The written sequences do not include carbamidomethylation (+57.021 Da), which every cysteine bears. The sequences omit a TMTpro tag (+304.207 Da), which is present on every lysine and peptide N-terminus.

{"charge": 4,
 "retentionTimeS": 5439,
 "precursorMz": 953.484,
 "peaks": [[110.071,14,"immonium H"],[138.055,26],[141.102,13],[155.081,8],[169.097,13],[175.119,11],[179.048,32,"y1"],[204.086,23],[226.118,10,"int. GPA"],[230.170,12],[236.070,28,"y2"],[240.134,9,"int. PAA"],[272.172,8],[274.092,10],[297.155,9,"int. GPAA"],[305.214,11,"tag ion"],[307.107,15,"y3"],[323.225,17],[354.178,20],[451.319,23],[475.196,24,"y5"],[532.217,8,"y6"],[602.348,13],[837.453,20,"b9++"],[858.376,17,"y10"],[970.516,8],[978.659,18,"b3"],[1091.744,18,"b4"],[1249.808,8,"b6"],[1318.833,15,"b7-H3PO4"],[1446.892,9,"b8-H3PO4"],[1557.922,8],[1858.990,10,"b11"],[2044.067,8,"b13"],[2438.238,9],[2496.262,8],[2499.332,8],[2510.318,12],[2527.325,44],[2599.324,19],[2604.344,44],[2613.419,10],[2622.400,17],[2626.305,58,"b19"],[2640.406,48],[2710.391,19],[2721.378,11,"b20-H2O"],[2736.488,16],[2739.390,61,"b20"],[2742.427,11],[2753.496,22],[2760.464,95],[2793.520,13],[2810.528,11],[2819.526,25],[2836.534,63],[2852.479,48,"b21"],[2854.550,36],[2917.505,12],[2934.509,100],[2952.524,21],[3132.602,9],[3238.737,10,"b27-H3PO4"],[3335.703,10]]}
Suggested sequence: KLQLGTS(+79.97)QEGQGQTASHGELLTPTAGGPAAGC
Probability: 0.95
Modifications: phosphorylation on S7
Molecular formula: C145[13C]14H263N42[15N]4O57PS
Calculated mass: 3809.8905 Da
Bonds covered: 15 of 31
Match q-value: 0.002
From protein: Calcium/calmodulin-dependent protein kinase type 1 (Camk1, Q63450)
Residues: 318-349
Taxon: Rattus norvegicus
Specificity: one end was not made by the enzyme

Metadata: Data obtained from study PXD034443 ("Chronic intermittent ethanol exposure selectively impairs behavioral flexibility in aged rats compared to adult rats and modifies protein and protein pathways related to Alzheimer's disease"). Organism: Rattus norvegicus. Conditions of this sample: material: hippocampus; time: aged (70 weeks old at start); extract: phosphopeptide enrichment; tmt mix: ethanol gavage and water gavage rats; fraction: 4. The digestion used trypsin. The spectra were recorded on Q Exactive HF.